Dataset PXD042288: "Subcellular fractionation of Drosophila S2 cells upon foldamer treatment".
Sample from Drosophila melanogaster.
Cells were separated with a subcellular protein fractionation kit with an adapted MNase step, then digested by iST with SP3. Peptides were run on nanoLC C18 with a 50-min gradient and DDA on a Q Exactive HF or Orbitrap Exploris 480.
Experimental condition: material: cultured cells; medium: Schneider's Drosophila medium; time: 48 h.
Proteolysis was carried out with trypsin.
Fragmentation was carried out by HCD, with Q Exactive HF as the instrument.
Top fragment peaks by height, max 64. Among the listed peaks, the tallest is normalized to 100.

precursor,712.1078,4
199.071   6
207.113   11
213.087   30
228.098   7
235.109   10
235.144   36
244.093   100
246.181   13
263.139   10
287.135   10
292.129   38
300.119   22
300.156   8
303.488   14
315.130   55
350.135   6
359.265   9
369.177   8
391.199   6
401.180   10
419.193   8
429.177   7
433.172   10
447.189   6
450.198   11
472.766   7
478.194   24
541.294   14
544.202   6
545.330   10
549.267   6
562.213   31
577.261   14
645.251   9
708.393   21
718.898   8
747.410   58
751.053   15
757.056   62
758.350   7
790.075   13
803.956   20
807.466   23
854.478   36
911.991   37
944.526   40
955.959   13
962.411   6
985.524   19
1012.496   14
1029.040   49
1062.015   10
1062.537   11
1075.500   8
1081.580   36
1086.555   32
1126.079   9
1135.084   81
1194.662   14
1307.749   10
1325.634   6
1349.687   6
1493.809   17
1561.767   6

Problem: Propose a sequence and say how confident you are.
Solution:
1) DAGAYVPDSFDTLGELIHHVYGELVK (prob. 99%)

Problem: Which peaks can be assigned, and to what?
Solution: int AY-CO 207.113; int PD 213.087; int AY 235.109; int YV-CO 235.144; b_3 244.093; y_2 246.181; int YV 263.139; a_4 287.135; int GAY 292.129; int PDS 300.119; int LGE 300.156; b_4 315.130; int DSF 350.135; y_3 359.265; int GAYV 391.199; int PDSF 447.189; a_5 450.198; y_8++ 472.766; b_5 478.194; y_9++ 541.294; y_5 545.330; a_6 549.267; int PDSFD 562.213; b_6 577.261; y_6 708.393; y_12++ 718.898; y_13++ 747.410; y_20+++ 757.056; y_21+++ 790.075; y_14++ 803.956; y_7 807.466; y_15++ 854.478; y_16++ 911.991; y_8 944.526; y_17++ 985.524; y_18++ 1029.040; y_9 1081.580; y_19++ 1086.555; y_20-H2O++ 1126.079; y_20++ 1135.084; y_10 1194.662; y_11 1307.749; y_13 1493.809